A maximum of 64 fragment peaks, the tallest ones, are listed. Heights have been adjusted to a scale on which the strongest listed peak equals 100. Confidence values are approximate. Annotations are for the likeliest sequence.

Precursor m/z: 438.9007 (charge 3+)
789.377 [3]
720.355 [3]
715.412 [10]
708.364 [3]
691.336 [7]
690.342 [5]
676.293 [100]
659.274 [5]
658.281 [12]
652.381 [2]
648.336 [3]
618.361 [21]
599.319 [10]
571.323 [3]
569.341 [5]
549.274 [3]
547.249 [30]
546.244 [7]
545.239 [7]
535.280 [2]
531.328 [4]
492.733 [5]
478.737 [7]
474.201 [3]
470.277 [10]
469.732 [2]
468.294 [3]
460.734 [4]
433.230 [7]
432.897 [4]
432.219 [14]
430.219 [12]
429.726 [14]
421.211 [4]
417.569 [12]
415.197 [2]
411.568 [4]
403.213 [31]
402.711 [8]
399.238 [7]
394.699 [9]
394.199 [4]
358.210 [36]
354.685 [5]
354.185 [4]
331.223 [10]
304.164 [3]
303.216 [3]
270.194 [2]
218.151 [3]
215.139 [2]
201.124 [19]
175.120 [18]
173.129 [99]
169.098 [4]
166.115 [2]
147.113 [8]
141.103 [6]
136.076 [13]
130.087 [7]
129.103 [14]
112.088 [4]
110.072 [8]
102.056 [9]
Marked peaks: y1 +K at 147.11, y2 +A at 218.15, y4 +HL at 468.29, y5 +T at 569.34, b2 +RL at 270.19, b3 +E at 399.24, b4 +A at 470.28, b5 +E at 599.32, b8++ +M[Oxidation]TH at 492.73, b9++ +L at 549.27, y1-H2O at 129.10, y1-NH3 at 130.09, y2-NH3 at 201.12, y6-CH4SO at 652.38, b7-H2O++ at 415.20, a5 at 571.32, p-CH4SO+++ at 417.57, p-H2O+++ at 432.90, p-NH3+++ at 433.23, immonium E at 102.06, immonium H at 110.07, immonium R-NH3 at 112.09
Proposed sequence: RLEAEM[Oxidation]THLAK [confident]
Chemical formula: C55H95N17O18S | Theoretical neutral mass: 1313.6762 Da | Share of listed intensity explained: 21% | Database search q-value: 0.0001 | Order not shown by the fragments: R1-L2
Apparently also in the isolation window: SLEDQER (2+), giving y1 at 175.12, y2 at 304.16, y3 at 432.22, y4 at 547.25, y5 at 676.29, y6 at 789.38

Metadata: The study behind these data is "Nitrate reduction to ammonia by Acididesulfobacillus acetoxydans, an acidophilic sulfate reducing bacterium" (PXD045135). The sample material stems from Acididesulfobacillus acetoxydans. Sample conditions: strain: DSM 29876; material: cells; medium: anoxic basal medium with glycerol and yeast extract; time: mid-exponential phase; treatment: nitrate as electron acceptor (20 mM nitrate). Protease: trypsin. The measurements used Orbitrap Exploris 480 as the mass spectrometer and HCD for fragmentation.